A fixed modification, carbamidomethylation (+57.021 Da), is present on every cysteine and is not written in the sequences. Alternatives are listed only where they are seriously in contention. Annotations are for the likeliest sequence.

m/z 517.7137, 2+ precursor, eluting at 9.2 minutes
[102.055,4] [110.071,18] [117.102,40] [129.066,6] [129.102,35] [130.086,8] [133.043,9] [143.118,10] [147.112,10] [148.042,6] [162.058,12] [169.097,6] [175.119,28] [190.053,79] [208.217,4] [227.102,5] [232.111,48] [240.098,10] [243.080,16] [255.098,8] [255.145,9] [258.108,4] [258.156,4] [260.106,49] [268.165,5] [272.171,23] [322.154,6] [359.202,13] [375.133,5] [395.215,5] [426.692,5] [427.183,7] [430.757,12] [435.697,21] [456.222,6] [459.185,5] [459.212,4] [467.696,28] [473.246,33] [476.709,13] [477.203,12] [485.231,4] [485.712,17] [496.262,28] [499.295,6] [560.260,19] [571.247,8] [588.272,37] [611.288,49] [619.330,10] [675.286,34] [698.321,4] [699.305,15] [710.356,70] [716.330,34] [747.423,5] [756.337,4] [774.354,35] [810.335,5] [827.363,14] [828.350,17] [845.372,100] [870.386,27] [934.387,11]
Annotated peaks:
ion	m/z
y(1)	175.119
y(2)	272.171
y(3)	359.202
y(4)	473.246
y(5)	588.272
y(6)	716.330
y(7)	845.372
b(1)	190.053
y(2)-NH3	255.145
y(4)-NH3	456.222
y(5)-NH3	571.247
y(6)-H2O	698.321
y(6)-NH3	699.305
y(7)-H2O	827.363
y(7)-NH3	828.350
b(2)-CH4SO	255.098
a(1)	162.058
parent-CH4SO²⁺	485.712
Imm-E	102.055
Peptide matches:
1) (+42.01)-M(+15.99)EQDNSPR [confident]
Monoisotopic mass: 1033.4135 Da | Error: -0.6 ppm | Backbone bonds with an ion: 7 of 7 | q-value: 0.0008 | Observed mass: 1033.413 Da | Order not shown by the fragments: none
Further peaks fit a co-eluting peptide: VCVDTHM(+15.99)R, charge 2, m/z 517.23; its peaks: b(2) 260.106, y(2) 322.154, y(3) 459.212, y(4) 560.260, y(5) 675.286, y(6) 774.354, y(7) 934.387

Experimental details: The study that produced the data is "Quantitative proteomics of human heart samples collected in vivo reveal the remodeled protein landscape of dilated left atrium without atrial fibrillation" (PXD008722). The sample material stems from Homo sapiens. Sample details: material: right atrium biopsy; clinical group: mitral valve regurgitation; fraction: 2. Enzyme: trypsin. Acquisition: HCD on Q Exactive.